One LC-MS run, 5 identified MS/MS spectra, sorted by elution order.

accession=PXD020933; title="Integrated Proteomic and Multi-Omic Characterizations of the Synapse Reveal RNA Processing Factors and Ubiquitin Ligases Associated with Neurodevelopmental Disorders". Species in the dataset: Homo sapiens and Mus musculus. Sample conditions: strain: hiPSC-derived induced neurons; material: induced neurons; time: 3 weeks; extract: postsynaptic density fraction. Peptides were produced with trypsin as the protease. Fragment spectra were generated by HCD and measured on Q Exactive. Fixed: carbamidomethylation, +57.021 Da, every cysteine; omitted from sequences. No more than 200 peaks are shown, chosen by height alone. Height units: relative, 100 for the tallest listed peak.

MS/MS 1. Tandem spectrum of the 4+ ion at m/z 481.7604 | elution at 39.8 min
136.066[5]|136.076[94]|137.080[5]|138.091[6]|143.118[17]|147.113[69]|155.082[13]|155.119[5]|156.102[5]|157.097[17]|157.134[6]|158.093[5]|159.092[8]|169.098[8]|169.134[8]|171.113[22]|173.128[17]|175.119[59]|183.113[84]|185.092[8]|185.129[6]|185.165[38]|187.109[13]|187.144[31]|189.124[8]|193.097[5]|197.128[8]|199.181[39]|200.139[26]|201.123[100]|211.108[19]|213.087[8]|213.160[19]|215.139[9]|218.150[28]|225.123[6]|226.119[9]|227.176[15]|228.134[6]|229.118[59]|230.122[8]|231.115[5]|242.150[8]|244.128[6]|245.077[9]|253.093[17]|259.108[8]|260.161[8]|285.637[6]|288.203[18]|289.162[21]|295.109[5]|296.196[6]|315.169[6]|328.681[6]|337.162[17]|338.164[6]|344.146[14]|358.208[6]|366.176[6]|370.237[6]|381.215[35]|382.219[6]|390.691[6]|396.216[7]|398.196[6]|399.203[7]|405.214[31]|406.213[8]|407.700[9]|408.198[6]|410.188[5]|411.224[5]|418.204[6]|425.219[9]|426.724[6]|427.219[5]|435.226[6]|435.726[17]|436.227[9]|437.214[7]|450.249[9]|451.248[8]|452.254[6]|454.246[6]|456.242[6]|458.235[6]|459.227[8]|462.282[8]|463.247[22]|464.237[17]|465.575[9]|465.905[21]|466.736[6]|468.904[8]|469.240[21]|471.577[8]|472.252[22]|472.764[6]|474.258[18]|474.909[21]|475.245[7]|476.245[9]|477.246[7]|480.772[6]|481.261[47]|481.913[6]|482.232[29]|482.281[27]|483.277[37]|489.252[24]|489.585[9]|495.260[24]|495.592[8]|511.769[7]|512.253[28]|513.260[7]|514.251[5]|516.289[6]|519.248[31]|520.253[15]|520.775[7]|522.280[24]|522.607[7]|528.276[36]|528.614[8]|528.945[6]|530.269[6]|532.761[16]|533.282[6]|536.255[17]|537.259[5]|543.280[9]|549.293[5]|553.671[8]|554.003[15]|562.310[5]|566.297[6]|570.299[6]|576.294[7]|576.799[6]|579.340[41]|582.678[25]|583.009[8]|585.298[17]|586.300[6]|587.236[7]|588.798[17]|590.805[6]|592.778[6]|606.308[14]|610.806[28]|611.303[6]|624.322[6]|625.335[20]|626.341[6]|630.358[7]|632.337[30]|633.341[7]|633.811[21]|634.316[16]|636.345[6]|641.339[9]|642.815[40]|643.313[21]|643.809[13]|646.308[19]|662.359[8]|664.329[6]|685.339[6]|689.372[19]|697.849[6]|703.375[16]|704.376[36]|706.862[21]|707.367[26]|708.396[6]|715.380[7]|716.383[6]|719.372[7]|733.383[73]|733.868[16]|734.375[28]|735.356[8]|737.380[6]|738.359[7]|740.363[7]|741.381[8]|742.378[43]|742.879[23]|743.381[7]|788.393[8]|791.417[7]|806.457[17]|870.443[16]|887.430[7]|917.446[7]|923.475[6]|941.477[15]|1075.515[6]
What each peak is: y_1-NH3 158.093; y_1 175.119; a_2 201.123; b_2-H2O 211.108; b_2 229.118; b_2 13C 230.122; y_2 289.162; internal AKD 315.169; internal DEV 344.146; y_3 418.204; y_7-H2O++ 426.724; y_7++ 435.726; y_7++ 13C 436.227; internal EVAH 437.214; y_12+++ 471.577; y_13+++ 495.260; y_13+++ 13C 495.592; y_9-H2O++ 511.769; y_4 519.248; y_4 13C 520.253; y_9++ 520.775; y_14+++ 528.276; y_14+++ 13C 528.614; y_14+++ 13C2 528.945; y_10-H2O++ 576.294; y_10-H2O++ 13C 576.799; y_10++ 585.298; y_5 632.337; y_5 13C 633.341; y_11-H2O++ 633.811; y_11-H2O++ 13C 634.316; y_11++ 642.815; y_11++ 13C 643.313; y_11++ 13C2 643.809; y_12-H2O++ 697.849; y_12++ 706.862; y_12++ 13C 707.367; y_6-H2O 715.380; y_6-H2O 13C 716.383; y_6 733.383; y_13-NH3++ 733.868; y_13-NH3++ 13C 734.375; y_13++ 742.378; y_13++ 13C 742.879; y_13++ 13C2 743.381; y_7 870.443; y_8-H2O 923.475; y_8 941.477
Top hit: EVIVAKDEVAHTLTENR [99%]
Mass error: +3.3 ppm | Backbone bonds with an ion: 15 of 16

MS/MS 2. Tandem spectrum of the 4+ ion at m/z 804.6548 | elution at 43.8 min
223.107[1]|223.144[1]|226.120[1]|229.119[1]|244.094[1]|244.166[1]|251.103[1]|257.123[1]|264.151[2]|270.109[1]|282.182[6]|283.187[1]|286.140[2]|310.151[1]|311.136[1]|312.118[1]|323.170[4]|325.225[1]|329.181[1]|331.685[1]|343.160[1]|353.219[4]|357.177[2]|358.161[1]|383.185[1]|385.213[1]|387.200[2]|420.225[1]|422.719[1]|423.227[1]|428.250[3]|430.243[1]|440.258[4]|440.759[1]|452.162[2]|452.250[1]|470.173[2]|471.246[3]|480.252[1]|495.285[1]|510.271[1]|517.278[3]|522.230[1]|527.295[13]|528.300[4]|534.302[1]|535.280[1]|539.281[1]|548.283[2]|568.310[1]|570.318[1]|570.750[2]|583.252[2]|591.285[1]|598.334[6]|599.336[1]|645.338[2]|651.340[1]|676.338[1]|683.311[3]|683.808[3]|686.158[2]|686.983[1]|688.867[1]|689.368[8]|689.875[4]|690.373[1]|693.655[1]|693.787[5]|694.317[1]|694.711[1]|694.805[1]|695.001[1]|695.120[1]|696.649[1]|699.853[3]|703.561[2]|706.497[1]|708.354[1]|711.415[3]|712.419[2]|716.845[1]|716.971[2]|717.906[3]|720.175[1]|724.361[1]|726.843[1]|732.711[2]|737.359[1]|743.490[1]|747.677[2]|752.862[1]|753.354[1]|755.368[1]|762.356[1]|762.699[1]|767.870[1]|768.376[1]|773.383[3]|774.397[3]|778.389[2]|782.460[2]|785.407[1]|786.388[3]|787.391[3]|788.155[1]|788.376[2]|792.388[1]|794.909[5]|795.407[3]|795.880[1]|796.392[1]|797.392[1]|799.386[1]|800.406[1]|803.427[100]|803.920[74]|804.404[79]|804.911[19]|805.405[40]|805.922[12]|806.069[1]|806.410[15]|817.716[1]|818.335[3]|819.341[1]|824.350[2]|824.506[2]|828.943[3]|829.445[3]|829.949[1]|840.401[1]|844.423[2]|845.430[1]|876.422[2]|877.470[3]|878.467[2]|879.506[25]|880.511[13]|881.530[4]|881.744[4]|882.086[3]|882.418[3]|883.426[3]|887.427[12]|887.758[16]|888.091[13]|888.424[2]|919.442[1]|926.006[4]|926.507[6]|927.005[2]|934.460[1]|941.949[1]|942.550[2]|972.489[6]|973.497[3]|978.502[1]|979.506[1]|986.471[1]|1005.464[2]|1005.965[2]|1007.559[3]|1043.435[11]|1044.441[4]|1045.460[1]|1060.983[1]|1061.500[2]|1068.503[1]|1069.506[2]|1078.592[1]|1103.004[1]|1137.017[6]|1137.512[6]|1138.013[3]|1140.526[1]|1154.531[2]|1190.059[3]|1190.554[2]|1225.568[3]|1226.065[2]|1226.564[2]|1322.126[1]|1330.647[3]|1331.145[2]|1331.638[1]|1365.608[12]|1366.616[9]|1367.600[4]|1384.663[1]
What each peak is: a_2 223.107; internal PGA 226.120; b_2 251.103; y_5++ 264.151; internal PAL 282.182; internal PAL 13C 283.187; internal PPQ 323.170; internal PALA 353.219; internal PPQP 420.225; y_4 430.243; y_9++ 440.258; y_9++ 13C 440.759; y_10-H2O++ 495.285; y_5-NH3 510.271; internal PPQPP 517.278; b_10++ 522.230; y_5 527.295; y_5 13C 528.300; internal PPPQQ 548.283; b_11++ 570.750; y_6 598.334; y_6 13C 599.336; internal PPPPQQ 645.338; internal PPPQQQ 676.338; b_13++ 683.311; b_13++ 13C 683.808; y_7 711.415; y_7 13C 712.419; y_8 782.460; prec-NH3++++ 800.406; b_7 818.335; b_7 13C 819.341; y_16++ 828.943; y_16++ 13C 829.445; y_16++ 13C2 829.949; y_17++ 877.470; y_9 879.506; y_9 13C 880.511; y_18++ 926.006; y_18++ 13C 926.507; y_18++ 13C2 927.005; b_19++ 1005.464; b_19++ 13C 1005.965; y_10 1007.559; b_10 1043.435; b_10 13C 1044.441; b_20-NH3++ 1060.983; b_20++ 1069.506; y_11 1078.592; b_13 1365.608; b_13 13C 1366.616; b_27-H2O++ 1384.663
Top hit: YSEATEHPGAPPQPPPPQQQAQPALAPPSAR [90%]
Mass error: +3.3 ppm | Backbone bonds with an ion: 16 of 30

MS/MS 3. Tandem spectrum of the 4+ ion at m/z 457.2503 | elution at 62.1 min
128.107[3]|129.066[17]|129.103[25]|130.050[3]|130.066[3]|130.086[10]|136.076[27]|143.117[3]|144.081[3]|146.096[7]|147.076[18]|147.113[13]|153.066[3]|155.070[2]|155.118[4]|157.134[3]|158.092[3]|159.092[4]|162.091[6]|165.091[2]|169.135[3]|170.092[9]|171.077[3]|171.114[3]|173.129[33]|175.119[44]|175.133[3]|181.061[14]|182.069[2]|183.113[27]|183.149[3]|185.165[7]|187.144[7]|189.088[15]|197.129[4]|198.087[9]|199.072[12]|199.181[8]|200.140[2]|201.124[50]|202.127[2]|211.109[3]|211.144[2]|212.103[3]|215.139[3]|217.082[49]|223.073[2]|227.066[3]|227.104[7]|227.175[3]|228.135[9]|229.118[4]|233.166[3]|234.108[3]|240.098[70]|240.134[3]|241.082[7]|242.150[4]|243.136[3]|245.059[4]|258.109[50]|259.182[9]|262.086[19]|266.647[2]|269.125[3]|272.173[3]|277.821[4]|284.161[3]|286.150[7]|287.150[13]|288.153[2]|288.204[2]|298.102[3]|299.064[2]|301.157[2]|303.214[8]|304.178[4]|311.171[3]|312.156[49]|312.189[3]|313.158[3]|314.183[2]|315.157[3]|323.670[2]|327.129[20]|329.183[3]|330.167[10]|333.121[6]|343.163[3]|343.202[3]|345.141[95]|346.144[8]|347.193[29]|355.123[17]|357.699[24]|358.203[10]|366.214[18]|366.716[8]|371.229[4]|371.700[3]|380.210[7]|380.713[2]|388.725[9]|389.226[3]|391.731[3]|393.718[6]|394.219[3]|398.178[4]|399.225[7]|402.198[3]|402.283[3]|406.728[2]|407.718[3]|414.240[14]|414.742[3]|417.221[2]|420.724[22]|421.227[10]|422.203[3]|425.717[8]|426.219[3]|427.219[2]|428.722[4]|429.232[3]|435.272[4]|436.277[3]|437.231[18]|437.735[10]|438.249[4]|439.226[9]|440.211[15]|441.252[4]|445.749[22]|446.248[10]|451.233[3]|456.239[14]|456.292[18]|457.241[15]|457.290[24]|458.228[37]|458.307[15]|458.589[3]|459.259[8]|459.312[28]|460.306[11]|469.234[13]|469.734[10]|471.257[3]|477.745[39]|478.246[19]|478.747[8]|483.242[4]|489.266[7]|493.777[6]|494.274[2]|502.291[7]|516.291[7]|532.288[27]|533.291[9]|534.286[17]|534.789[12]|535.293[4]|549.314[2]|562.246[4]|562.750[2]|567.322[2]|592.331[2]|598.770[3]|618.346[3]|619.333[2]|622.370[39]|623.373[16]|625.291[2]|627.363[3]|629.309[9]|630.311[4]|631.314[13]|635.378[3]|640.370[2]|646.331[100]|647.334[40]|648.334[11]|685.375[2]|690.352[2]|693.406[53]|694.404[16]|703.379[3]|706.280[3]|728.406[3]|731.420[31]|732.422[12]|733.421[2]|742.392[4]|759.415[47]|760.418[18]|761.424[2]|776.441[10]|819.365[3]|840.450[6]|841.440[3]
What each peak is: imm(Y) 136.076; b_2-NH3++ 144.081; y_1-NH3 158.092; y_1 175.119; b_4++ 266.647; b_2-NH3 287.150; b_2-NH3 13C 288.153; y_2 303.214; b_2 304.178; b_5-NH3++ 315.157; b_5++ 323.670; internal NM[Oxidation]A 333.121; internal LDN 343.163; b_6-NH3++ 371.700; b_6++ 380.210; b_6++ 13C 380.713; y_7-CH4SO++ 388.725; y_7-CH4SO++ 13C 389.226; y_3 402.283; y_7++ 420.724; y_7++ 13C 421.227; prec-CH4SO++++ 441.252; y_8-CH4SO++ 445.749; y_8-CH4SO++ 13C 446.248; y_8-NH3++ 469.234; y_8-NH3++ 13C 469.734; y_8++ 477.745; y_8++ 13C 478.246; y_8++ 13C2 478.747; b_8++ 493.777; b_8++ 13C 494.274; y_9-CH4SO++ 502.291; b_4 532.288; b_4 13C 533.291; y_9++ 534.286; y_9++ 13C 534.789; y_9++ 13C2 535.293; y_5 622.370; y_5 13C 623.373; b_5-NH3 629.309; b_5-NH3 13C 630.311; b_5 646.331; b_5 13C 647.334; b_5 13C2 648.334; y_6 693.406; y_6 13C 694.404; a_6 731.420; a_6 13C 732.422; a_6 13C2 733.421; b_6-NH3 742.392; b_6 759.415; b_6 13C 760.418; b_6 13C2 761.424; y_7-CH4SO 776.441; y_7 840.450
Top hit: FRLDNLLNM[Oxidation]AYGVKR [99%]
Mass error: +2.9 ppm | Backbone bonds with an ion: 11 of 14

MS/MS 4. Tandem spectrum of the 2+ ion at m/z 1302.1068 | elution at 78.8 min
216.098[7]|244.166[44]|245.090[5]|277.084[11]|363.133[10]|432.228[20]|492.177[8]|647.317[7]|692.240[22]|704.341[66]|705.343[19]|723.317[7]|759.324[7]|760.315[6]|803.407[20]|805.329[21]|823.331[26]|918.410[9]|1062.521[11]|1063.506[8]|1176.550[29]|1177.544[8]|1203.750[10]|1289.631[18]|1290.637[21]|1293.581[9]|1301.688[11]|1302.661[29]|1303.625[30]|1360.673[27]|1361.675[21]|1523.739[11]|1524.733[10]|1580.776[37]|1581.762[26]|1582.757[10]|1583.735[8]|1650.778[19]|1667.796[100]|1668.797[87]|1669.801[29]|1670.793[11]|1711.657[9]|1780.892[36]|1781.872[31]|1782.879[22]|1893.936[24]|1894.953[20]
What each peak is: b_2 216.098; y_2 244.166; internal M[Oxidation]E 277.084; b_3 363.133; y_4 432.228; b_4 492.177; y_6 647.317; b_6-H2O 692.240; y_7 704.341; y_7 13C 705.343; y_8 803.407; b_7-H2O 805.329; b_7 823.331; b_8-H2O 918.410; y_11 1176.550; y_11 13C 1177.544; y_12 1289.631; y_12 13C 1290.637; prec-NH3++ 1293.581; y_13 1360.673; y_13 13C 1361.675; y_14 1523.739; y_14 13C 1524.733; y_15 1580.776; y_16-NH3 1650.778; y_16 1667.796; y_16 13C 1668.797; y_16 13C2 1669.801; y_16 13C3 1670.793; y_17 1780.892
Top hit: SQM[Oxidation]ESMLISGYALNCVVGSQGMPK [99%]
Mass error: +3.5 ppm | Backbone bonds with an ion: 15 of 23

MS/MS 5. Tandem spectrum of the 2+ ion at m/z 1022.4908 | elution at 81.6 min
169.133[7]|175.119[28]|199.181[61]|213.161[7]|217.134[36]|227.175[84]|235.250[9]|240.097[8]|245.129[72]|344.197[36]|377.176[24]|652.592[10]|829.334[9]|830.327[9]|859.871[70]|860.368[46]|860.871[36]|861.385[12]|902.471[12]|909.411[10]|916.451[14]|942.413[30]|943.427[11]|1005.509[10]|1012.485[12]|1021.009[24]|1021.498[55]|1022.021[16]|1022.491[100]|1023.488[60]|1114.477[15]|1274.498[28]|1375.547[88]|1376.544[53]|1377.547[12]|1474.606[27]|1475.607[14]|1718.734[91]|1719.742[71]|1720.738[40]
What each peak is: y_1 175.119; a_2 199.181; internal IV 213.161; internal PF-CO 217.134; b_2 227.175; internal PF 245.129; internal VPF 344.197; y_3 377.176; y_7 829.334; y_15++ 859.871; y_15++ 13C 860.368; y_15++ 13C2 860.871; y_16++ 909.411; y_8 942.413; prec++ 1022.491; y_10 1114.477; y_11 1274.498; y_12 1375.547; y_12 13C 1376.544; y_12 13C2 1377.547; y_13 1474.606; y_13 13C 1475.607; y_15 1718.734; y_15 13C 1719.742; y_15 13C2 1720.738
Top hit: IIVPFVTCGDLSSYDSDR [99%]
Mass error: +2.5 ppm | Backbone bonds with an ion: 10 of 17